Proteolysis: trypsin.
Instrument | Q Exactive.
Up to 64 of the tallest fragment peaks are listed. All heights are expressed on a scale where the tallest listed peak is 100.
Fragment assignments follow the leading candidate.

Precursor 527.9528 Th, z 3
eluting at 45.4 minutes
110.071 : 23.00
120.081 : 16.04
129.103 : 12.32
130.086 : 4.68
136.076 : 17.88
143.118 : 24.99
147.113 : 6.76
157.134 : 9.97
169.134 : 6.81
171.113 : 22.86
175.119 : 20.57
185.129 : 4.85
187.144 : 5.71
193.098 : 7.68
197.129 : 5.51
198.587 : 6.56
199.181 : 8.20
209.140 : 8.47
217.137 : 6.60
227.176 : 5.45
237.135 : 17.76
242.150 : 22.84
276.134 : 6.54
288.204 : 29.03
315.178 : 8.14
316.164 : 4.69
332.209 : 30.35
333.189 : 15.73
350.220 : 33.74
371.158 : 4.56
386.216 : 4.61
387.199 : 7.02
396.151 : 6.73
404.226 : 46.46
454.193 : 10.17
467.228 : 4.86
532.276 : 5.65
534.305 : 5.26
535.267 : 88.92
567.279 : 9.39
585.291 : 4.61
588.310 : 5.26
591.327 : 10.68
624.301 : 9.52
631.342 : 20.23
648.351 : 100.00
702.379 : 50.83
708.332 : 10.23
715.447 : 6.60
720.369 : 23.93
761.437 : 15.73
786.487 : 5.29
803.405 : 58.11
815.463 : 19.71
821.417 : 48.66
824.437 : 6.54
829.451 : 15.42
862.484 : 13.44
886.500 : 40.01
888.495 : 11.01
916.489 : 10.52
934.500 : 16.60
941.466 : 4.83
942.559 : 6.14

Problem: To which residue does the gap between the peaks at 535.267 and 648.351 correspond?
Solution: Peak-to-peak difference 113.084; matches leucine or isoleucine (L/I), residue mass 113.084.

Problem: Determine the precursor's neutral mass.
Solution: Multiplying (m/z − 1.00728) by 3 gives a neutral mass of 1580.837 Da.

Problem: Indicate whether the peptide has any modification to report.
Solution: No modification to report.

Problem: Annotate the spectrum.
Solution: 110.071: imm. H | 175.119: y1 | 199.181: internal-IL-CO | 209.140: a2 | 227.176: internal-IL | 237.135: b2 | 315.178: y3-H2O | 316.164: y3-NH3 | 332.209: b3-H2O | 333.189: y3 | 350.220: b3 | 371.158: internal-PSGE | 386.216: y4-H2O | 387.199: y4-NH3 | 404.226: y4 | 534.305: b5 | 535.267: y5 | 585.291: internal-PSGETI | 591.327: b6 | 648.351: y6 | 720.369: b7 | 761.437: y7 | 803.405: b8-H2O | 821.417: b8 | 862.484: y8 | 916.489: b9-H2O | 934.500: b9

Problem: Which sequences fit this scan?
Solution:
1) HVIPSGETILMAGTR [0.99]
Probable co-eluting peptide: AVAIAVEDIR, charge 2, m/z 528.81; its peaks: 171.113: b2 | 242.150: b3 | 288.204: y2 | 532.276: y4 | 631.342: y5 | 702.379: y6 | 815.463: y7 | 886.500: y8